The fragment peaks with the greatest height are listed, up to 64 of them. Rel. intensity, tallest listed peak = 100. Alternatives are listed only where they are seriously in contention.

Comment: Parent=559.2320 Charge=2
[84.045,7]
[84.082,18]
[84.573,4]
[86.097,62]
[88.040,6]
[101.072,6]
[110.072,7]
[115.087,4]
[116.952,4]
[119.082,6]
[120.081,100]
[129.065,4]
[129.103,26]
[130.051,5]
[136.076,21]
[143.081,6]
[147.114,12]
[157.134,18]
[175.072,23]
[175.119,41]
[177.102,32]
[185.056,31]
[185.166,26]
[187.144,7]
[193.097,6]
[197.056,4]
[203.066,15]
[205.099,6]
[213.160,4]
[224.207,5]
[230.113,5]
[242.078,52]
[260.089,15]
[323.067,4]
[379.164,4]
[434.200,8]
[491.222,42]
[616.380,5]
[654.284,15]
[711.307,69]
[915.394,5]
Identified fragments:
mz,ion
88.040,a1+
120.081,imm(F)
136.076,imm(Y)
175.072,a2+
175.119,y1+
177.102,int GF-CO
185.056,b2-H2O+
203.066,b2+
205.099,int GF
242.078,b3-H2O+
260.089,b3+
434.200,y4+
491.222,y5+
654.284,y6+
711.307,y7+
915.394,y9+
Leading candidate: DSGFGYGGSDR (very strong, 99%)
Modifications: none; Chemical formula: C46H64N14O19; Error: +2.0 ppm; Share of listed intensity explained: 65%; Bonds covered: 7 of 10; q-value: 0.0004; Source protein: Uncharacterized protein (SMACR_08935, A0A8S8ZPW9); Protein positions: 254-264; Taxon: Sordaria macrospora

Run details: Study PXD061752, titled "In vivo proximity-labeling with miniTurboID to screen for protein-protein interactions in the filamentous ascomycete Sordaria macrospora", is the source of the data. Organism: Sordaria macrospora. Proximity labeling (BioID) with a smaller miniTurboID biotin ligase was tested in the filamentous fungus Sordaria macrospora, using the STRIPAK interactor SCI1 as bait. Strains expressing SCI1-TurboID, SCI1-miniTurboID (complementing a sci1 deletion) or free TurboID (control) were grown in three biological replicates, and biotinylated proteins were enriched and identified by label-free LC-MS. The peptides come from proteins digested with trypsin. The instrument used was Q Exactive HF. Fragment m/z values are singly charged equivalents where a charge could be assigned, and as recorded otherwise.